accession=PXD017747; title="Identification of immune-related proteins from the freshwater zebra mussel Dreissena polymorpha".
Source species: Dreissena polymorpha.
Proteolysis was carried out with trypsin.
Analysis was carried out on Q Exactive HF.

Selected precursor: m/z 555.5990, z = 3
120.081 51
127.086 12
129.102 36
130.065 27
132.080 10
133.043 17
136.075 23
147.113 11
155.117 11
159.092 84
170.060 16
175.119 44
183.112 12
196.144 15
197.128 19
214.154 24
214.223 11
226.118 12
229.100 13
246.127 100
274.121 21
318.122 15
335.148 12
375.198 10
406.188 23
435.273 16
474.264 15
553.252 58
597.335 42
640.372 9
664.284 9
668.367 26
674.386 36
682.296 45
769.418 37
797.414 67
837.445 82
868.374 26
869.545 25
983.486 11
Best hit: RLPTEAEWEFAC[Carbamidomethyl]R
ID confidence: high
Could also be: n/a
Modifications: carbamidomethylation on C12
Molecular formula: C73H109N21O22S
Intensity explained: 52%
Peak assignments: Imm-F (120.081), b2-17^2 (127.086), Imm-C(cam) (133.043), Imm-W (159.092), y1 (175.119), y2-17 (318.122), y2 (335.148), y3 (406.188), y4 (553.252), b5 (597.335), a6 (640.372), y5-18 (664.284), b6 (668.367), y5 (682.296), a7 (769.418), b7 (797.414), y6 (868.374), b8 (983.486)